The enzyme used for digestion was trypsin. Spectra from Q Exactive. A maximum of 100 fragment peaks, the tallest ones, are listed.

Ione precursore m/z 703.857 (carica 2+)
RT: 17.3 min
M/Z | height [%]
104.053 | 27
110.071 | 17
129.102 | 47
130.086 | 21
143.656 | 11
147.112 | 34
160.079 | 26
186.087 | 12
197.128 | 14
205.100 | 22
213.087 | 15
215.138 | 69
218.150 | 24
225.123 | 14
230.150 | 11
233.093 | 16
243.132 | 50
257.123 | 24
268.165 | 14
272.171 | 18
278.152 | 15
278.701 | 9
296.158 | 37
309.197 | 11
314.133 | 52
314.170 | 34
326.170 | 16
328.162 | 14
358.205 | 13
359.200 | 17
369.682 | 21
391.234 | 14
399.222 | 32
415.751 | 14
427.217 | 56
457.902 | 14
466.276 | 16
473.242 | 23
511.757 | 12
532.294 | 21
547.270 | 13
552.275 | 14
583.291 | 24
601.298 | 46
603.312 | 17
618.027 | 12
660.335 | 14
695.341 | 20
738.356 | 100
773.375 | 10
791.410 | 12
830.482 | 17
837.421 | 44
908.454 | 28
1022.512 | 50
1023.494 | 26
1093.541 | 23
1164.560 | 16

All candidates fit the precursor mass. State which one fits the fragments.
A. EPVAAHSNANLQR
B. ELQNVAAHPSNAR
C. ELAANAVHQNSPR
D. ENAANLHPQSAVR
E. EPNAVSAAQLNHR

The peptide is ELAANAVHQNSPR (C). b and y ions matched in the spectrum: 1 for A, 1 for B, 14 for C, 0 for D and 0 for E.

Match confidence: 0.99
Matched peaks:
  110.071 immonium H
  186.087 int. AN
  215.138 a(2)+
  225.123 b(2)-H2O+
  243.132 b(2)+
  257.123 int. AAN
  272.171 y(2)+
  296.158 b(3)-H2O+
  314.170 b(3)+
  359.200 y(3)+
  369.682 y(6)++
  473.242 y(4)+
  511.757 y(9)++
  547.270 y(10)++
  552.275 b(6)-H2O+
  583.291 y(5)-H2O+
  601.298 y(5)+
  695.341 precursor-NH3++
  738.356 y(6)+
  837.421 y(7)+
  908.454 y(8)+
  1022.512 y(9)+
  1093.541 y(10)+
  1164.560 y(11)+